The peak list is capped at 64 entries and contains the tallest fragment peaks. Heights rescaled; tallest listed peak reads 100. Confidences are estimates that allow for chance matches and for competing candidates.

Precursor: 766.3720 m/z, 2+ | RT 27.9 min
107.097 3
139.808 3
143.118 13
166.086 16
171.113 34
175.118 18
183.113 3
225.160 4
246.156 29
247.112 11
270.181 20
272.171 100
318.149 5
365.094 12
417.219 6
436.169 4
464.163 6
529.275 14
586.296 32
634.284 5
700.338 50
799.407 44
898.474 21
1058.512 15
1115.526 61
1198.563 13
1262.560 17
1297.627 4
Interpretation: VAVM[Oxidation]GC[Carbamidomethyl]VVNGPGEAR (confidence 0.99)
Monoisotopic mass: 1530.7283 Da
Mass error: +0.8 ppm
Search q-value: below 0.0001
Observed mass: 1530.729 Da
Fragment annotation: y11 (1115.526); y7 (700.338); y8 (799.407); b2 (171.113); y6 (586.296); y2 (246.156); y9 (898.474); b3 (270.181); y1 (175.118); y12 (1262.560); y10 (1058.512); y5 (529.275); a2 (143.118); y12-64 (1198.563); int(M[Oxidation]GC[Carbamidomethyl]) (365.094); int(VM[Oxidation]) (247.112); int(VM[Oxidation]GC[Carbamidomethyl]) (464.163); b4 (417.219); int(AVM[Oxidation]) (318.149); y13-64 (1297.627)

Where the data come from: Source organism: Microbacterium sp. Experimental condition: strain: HG3. The proteins were cleaved with trypsin. The mass spectrometer was Q Exactive HF.